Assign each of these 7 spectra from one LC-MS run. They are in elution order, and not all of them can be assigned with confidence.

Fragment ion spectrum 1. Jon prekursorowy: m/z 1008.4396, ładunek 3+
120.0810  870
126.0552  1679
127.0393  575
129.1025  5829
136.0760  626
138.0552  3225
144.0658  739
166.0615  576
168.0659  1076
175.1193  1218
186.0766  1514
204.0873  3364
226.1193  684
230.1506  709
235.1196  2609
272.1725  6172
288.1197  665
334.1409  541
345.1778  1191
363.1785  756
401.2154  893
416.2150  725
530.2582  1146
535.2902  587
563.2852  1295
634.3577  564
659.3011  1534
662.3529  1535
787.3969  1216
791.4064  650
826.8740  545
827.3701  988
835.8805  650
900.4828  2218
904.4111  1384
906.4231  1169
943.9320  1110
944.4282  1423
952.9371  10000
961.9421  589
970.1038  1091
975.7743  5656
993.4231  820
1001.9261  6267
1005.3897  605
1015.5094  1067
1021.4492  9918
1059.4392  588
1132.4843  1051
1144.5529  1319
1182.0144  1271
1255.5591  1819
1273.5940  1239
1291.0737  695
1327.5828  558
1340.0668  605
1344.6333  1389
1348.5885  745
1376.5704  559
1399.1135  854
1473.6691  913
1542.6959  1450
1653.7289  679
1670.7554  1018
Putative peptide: KTDAFVEDDPHQS[+79.9663]EAEEDLKEEEPR
Reliability: 98%
Mods: phosphorylation on S13 | Mass error: +8.4 ppm | Intensity explained: 73% | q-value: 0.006
Labelled peaks: 952.9371 (y16-H3PO4(2+)), 1021.4492 (b9), 1001.9261 (y16(2+)), 272.1725 (y2), 975.7743 (parent-H3PO4(3+)), 235.1196 (int(PH)), 900.4828 (y7), 1255.5591 (b11), 662.3529 (b6), 659.3011 (y5), 1542.6959 (y13-H3PO4), 1344.6333 (y11), 904.4111 (y15-H3PO4(2+)), 1144.5529 (y9), 563.2852 (b5), 1182.0144 (y20-H3PO4(2+)), 1273.5940 (y10), 175.1193 (y1), 787.3969 (y6), 345.1778 (b3), 906.4231 (b8), 530.2582 (y4), 1015.5094 (y8), 1132.4843 (y19-H3PO4(2+)), 1670.7554 (y14-H3PO4), 1473.6691 (y12), 401.2154 (y3), 120.0810 (Imm-F), 1399.1135 (y24-H3PO4(2+)), 363.1785 (int(PHQ)), 1348.5885 (y23-H3PO4(2+)), 416.2150 (b4), 230.1506 (b2), 1291.0737 (y22-H3PO4(2+)), 288.1197 (int(TDA)), 835.8805 (y14-H3PO4(2+)), 1340.0668 (y22(2+)), 1059.4392 (y17(2+)), 535.2902 (a5), 634.3577 (a6), 1376.5704 (b23(2+)), 334.1409 (int(DAF))

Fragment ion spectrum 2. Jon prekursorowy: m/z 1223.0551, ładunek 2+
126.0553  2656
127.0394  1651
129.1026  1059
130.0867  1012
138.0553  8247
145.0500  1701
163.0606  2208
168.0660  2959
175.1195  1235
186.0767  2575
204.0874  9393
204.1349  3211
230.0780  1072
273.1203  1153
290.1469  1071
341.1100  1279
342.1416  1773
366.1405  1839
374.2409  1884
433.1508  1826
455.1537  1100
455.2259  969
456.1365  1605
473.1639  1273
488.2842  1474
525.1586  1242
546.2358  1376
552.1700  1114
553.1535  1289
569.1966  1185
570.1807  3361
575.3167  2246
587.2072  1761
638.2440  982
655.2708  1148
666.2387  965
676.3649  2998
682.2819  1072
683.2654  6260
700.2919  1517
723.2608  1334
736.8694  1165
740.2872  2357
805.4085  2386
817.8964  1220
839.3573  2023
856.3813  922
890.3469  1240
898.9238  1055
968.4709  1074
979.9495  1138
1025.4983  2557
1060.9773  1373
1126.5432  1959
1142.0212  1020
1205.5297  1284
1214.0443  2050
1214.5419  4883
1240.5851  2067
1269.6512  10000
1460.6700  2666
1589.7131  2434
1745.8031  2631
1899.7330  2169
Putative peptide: no reliable match

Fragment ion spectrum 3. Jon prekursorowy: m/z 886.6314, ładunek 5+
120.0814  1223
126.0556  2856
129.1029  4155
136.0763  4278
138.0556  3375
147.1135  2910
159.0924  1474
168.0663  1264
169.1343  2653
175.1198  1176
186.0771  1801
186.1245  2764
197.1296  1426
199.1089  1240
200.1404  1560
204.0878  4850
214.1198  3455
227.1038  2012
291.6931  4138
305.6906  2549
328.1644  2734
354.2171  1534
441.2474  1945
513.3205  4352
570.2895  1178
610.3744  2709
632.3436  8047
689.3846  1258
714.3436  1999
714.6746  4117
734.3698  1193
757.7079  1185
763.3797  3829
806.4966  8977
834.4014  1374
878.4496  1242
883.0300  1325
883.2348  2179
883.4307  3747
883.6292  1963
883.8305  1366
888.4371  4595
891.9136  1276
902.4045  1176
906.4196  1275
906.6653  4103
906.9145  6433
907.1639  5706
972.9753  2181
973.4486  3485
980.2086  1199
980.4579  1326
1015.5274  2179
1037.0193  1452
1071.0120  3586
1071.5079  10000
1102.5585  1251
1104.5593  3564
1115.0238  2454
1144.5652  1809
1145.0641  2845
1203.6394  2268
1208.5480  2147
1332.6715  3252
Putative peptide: KVVWPPVPETN[+0.9840]GYHNPQQQSPVYDNNAQHSPSAQPPYQK with an M+1 precursor
Reliability: 50%
Alternative assignments: KVVWPPVPETNGYHNPQQQSPVYDN[+0.9840]NAQHSPSAQPPYQK with an M+1 precursor, probability 10%; KVVWPPVPETNGYHNPQQQSPVYDNN[+0.9840]AQHSPSAQPPYQK with an M+1 precursor, probability 10%; KVVWPPVPETNGYHN[+0.9840]PQQQSPVYDNNAQHSPSAQPPYQK with an M+1 precursor, probability 10%
Labelled peaks for the first candidate: 1071.5079 (y19(2+) 13C), 806.4966 (b7), 632.3436 (y5), 513.3205 (b4), 136.0763 (Imm-Y), 129.1029 (y1-H2O), 714.6746 (y19(3+) 13C), 763.3797 (b20(3+)), 883.4307 (parent-NH3(5+) 13C2), 1071.0120 (y19(2+)), 147.1135 (y1), 1145.0641 (b20(2+) 13C), 610.3744 (b5), 305.6906 (b5(2+)), 883.2348 (parent-NH3(5+) 13C), 1015.5274 (y9), 714.3436 (y19(3+)), 883.6292 (parent-NH3(5+) 13C3), 1144.5652 (b20(2+)), 354.2171 (b6(2+)), 159.0924 (Imm-W), 1037.0193 (b18(2+)), 883.0300 (parent-NH3(5+)), 1102.5585 (y10), 734.3698 (b19(3+))

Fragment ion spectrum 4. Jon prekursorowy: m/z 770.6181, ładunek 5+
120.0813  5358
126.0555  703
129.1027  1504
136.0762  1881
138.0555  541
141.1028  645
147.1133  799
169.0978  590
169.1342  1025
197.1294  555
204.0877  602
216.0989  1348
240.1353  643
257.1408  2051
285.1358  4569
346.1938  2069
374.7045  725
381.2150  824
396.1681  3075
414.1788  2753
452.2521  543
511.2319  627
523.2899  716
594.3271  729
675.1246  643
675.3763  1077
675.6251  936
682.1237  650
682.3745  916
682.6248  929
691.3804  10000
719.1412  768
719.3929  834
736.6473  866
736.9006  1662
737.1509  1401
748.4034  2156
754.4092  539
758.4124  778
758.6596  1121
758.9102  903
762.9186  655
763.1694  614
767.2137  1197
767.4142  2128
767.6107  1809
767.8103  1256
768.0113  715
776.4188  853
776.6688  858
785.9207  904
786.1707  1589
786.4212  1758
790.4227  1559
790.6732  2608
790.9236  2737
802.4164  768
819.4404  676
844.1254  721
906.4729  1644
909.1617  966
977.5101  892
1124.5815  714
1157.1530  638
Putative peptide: HFEPPPSTITLRPQPPVH[+57.0215]QKPSPVFASQPAAASFK
Reliability: 25%
Labelled peaks: 691.3804 (y7), 120.0813 (Imm-F), 285.1358 (b2), 396.1681 (b3-H2O), 414.1788 (b3), 767.4142 (parent-NH3(5+) 13C), 346.1938 (y7(2+)), 257.1408 (a2), 767.6107 (parent-NH3(5+) 13C2), 906.4729 (y9), 129.1027 (y1-H2O), 216.0989 (int(SQ)), 767.8103 (parent-NH3(5+) 13C3), 767.2137 (parent-NH3(5+)), 169.1342 (int(PV-CO)), 909.1617 (b24(3+)), 977.5101 (y10), 381.2150 (y3), 147.1133 (y1), 802.4164 (y8-NH3), 594.3271 (y6), 523.2899 (y5), 1124.5815 (y11), 819.4404 (y8), 141.1028 (int(PA-CO)), 240.1353 (int(PAA)), 511.2319 (b4), 169.0978 (int(PA)), 197.1294 (int(PV)), 452.2521 (y4)

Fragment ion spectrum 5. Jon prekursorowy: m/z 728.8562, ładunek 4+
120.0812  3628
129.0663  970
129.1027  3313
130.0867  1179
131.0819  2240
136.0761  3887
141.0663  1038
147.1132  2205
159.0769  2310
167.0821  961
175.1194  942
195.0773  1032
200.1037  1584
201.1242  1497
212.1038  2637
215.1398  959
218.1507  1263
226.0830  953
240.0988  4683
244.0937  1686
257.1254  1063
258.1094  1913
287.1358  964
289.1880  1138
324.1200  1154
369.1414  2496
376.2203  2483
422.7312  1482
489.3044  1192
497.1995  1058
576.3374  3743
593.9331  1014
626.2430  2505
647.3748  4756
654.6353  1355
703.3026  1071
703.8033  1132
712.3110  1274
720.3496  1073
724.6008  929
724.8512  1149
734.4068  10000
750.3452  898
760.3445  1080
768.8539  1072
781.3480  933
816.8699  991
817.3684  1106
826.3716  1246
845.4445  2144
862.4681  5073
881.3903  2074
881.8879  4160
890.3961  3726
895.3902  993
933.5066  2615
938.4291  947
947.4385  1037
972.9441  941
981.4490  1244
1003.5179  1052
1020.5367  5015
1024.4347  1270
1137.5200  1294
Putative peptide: none found

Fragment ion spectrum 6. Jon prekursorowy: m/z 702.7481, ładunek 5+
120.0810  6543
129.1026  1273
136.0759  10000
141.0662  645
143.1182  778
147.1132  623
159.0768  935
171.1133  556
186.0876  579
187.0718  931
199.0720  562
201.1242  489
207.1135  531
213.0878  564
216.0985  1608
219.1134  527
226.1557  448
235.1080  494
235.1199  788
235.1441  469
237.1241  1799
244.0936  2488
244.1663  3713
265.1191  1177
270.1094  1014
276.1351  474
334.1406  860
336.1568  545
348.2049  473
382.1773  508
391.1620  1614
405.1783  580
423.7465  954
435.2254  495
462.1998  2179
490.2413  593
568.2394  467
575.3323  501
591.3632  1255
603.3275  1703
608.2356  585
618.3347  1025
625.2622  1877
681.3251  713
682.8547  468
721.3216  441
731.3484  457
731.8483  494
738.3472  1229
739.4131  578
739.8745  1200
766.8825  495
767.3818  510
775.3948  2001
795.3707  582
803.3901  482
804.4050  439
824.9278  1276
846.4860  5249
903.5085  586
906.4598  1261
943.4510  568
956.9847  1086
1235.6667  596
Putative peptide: [+57.0215]-GEFAYIGPDGVTYAVTYVANEGGFQPSAPHIPK
Reliability: 70%
Labelled peaks: 136.0759 (Imm-Y), 120.0810 (Imm-F), 846.4860 (y8), 244.1663 (y2), 244.0936 (b2), 462.1998 (b4), 775.3948 (y15(2+)), 625.2622 (b5), 237.1241 (int(TY-CO)), 603.3275 (int(PSAPHI)), 391.1620 (b3), 216.0985 (a2), 824.9278 (y16(2+)), 129.1026 (y1-H2O), 906.4598 (y17(2+)), 591.3632 (y5), 738.3472 (b6), 739.8745 (y14(2+)), 265.1191 (int(TY)), 956.9847 (y18(2+)), 618.3347 (y12(2+)), 270.1094 (int(GPD)), 423.7465 (y8(2+)), 159.0768 (int(SA)), 187.0718 (int(EG)), 235.1199 (int(PH)), 143.1182 (int(IG-CO)), 141.0662 (int(SA-H2O)), 147.1132 (y1), 1235.6667 (y12), 490.2413 (int(PSAPH)), 795.3707 (b7), 186.0876 (int(AN)), 213.0878 (int(PD)), 171.1133 (int(IG)), 336.1568 (int(TYA)), 207.1135 (int(AY-CO)), 219.1134 (int(FA)), 767.3818 (y15-NH3(2+) 13C), 382.1773 (int(FAY)), 435.2254 (int(VTYA)), 766.8825 (y15-NH3(2+)), 235.1080 (int(AY)), 201.1242 (int(VT)), 276.1351 (int(FQ)), 348.2049 (int(PHI)), 682.8547 (y13(2+)), 226.1557 (y2-H2O)

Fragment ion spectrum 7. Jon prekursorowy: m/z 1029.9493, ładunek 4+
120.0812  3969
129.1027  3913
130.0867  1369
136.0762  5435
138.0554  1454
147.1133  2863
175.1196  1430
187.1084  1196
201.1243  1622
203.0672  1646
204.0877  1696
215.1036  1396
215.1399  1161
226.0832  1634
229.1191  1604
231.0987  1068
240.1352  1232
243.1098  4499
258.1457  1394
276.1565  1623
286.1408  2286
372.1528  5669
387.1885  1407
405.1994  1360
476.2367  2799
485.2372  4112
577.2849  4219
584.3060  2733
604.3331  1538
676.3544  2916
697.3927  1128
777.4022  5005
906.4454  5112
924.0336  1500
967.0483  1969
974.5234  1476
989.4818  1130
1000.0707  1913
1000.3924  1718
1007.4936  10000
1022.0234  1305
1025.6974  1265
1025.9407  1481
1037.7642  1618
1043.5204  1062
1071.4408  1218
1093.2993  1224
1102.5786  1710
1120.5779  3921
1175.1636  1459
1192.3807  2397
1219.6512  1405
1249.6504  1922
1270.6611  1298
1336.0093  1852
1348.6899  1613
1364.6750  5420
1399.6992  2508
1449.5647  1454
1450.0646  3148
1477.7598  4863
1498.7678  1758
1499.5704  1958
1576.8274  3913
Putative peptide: no confident match

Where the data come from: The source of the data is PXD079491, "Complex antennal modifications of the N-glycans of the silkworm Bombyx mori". Sample: Bombyx mori. Recorded for this sample: extract: HILIC glycopeptide enrichment, trypsin in-solution digest. Digestion: trypsin. The instrument was Q Exactive HF, and the fragmentation method was HCD.